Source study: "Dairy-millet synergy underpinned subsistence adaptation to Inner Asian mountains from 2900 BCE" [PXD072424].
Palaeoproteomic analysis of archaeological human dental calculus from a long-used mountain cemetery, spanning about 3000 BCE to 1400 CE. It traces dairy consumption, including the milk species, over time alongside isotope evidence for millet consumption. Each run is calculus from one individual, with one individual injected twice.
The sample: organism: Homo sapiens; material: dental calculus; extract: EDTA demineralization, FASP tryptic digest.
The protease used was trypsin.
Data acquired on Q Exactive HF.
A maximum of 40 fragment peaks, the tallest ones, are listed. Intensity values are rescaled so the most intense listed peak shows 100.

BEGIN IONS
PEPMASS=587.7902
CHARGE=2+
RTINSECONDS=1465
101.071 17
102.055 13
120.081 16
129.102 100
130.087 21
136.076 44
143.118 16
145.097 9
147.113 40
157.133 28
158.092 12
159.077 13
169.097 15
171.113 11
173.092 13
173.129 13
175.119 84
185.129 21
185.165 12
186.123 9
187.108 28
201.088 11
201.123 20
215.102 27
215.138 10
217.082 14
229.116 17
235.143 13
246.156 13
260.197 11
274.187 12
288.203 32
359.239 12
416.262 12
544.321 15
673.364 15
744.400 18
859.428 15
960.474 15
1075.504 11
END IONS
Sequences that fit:
1. VDTDAEQGLAR | near certain, 99%
Modifications: none; Precursor mass error: +2.8 ppm; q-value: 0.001; Precursor neutral mass: 1173.566 Da; Residues the ladder does not order: none
Assignments: 175.119 -> y1+ | 187.108 -> a2+ | 215.102 -> b2+ | 744.400 -> y7+ | 101.071 -> immonium Q | 673.364 -> y6+ | 960.474 -> y9+ | 859.428 -> y8+ | 544.321 -> y5+ | 246.156 -> y2+ | 102.055 -> immonium E | 416.262 -> y4+ | 158.092 -> y1-NH3+ | 359.239 -> y3+ | 1075.504 -> y10+